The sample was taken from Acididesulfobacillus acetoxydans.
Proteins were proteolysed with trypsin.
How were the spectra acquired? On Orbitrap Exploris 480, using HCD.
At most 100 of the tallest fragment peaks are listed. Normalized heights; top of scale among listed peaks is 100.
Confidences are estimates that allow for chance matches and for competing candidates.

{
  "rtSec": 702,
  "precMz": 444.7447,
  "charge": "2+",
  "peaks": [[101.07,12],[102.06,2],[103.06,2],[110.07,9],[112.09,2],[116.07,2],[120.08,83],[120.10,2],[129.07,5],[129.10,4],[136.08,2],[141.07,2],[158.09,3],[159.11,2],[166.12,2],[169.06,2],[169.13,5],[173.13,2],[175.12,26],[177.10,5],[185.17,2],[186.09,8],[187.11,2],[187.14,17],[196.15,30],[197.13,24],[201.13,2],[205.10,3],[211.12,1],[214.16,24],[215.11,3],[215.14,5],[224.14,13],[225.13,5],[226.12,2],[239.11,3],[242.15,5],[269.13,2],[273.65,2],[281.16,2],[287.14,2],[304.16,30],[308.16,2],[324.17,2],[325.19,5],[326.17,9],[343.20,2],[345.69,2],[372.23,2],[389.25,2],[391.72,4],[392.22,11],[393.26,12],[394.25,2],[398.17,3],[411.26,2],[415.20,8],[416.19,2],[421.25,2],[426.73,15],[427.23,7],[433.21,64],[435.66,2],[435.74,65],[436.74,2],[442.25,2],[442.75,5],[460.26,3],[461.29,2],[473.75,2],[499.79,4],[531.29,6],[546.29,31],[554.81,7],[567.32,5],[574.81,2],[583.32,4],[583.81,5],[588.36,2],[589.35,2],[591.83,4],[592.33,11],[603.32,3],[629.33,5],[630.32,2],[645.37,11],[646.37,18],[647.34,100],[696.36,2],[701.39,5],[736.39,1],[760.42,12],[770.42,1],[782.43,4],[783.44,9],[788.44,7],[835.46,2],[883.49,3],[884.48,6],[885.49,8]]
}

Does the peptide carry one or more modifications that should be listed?
No, none.

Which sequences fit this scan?
QLTIEER
Confidence: 0.99

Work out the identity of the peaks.
175.12: y1, 304.16: y2, 433.21: y3, 546.29: y4, 273.65: y4^2, 647.34: y5, 324.17: y5^2, 760.42: y6, 242.15: b2, 343.20: b3, 158.09: y1-NH3, 287.14: y2-NH3, 415.20: y3-H2O, 629.33: y5-H2O, 224.14: b2-H2O, 225.13: b2-NH3, 325.19: b3-H2O, 326.17: b3-NH3, 567.32: b5-H2O, 696.36: b6-H2O, 101.07: a1, 214.16: a2, 435.74: parent-H2O^2, 187.14: internal LT-CO, 197.13: internal LT-H2O, 215.14: internal LT, 102.06: immonium E, 112.09: immonium R-NH3